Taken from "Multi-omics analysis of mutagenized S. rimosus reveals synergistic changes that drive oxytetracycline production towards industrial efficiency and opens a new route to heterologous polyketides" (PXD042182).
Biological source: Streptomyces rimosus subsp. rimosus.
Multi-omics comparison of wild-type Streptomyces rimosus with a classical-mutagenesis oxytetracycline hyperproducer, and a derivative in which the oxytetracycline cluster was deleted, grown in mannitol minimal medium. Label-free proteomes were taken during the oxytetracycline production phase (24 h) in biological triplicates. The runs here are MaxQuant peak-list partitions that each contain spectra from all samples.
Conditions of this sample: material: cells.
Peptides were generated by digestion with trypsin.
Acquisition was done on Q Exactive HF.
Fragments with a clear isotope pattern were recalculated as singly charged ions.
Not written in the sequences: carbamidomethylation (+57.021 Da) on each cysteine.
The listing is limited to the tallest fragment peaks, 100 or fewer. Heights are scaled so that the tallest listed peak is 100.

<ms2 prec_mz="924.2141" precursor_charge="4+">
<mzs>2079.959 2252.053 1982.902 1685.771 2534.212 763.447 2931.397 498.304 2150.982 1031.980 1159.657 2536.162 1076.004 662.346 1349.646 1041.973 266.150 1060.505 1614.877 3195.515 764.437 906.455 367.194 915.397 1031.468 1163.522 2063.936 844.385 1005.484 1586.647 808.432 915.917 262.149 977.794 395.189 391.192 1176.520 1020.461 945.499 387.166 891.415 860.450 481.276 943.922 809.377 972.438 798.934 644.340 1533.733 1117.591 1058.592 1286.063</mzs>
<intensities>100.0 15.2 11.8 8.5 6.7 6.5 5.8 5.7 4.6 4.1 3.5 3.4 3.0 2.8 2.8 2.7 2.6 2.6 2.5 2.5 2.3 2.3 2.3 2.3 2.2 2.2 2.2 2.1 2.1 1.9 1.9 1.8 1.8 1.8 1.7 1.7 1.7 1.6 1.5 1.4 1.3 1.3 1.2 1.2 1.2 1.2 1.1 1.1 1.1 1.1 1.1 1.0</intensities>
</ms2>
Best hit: KQQLPPAPPTTPSVTAPPAEPQVGEDAETPRDESR
ID confidence: strong, 90%
Lower-ranked matches: none in contention
Calculated monoisotopic mass: 3692.8282 Da
Error: -0.2 ppm
Intensity explained: 77%
Backbone bonds with an ion: 13 of 34
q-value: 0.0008
Protein match: Signal recognition particle receptor FtsY (ftsY, A0ABY3YXN3)
Position in protein: 29-63
Protein's organism: Streptomyces rimosus
Order not fixed by the main ion series: K1-L4, P5-A7, P8-T10, P12-V14, P18-E20, P21-Q22, V23-D26, A27-D32, S34-R35
Fragment assignments: y2 262.149, y3 391.192, y9 1060.505, y15 1685.771, y18 1982.902, y19 2079.959, y20 2150.982, y20(2+) 1076.004, y21 2252.053, y28 2931.397, y28(3+) 977.794, b4 498.304, b7 763.447, b10 1058.592, b11 1159.657, b16 1614.877, b22(2+) 1117.591, y8-NH3 972.438, y19-H2O(2+) 1031.468, y19-NH3(2+) 1031.980, b4-NH3 481.276, b16-H2O(2+) 798.934, internal PPA 266.150, internal APPT 367.194, internal PPAE 395.189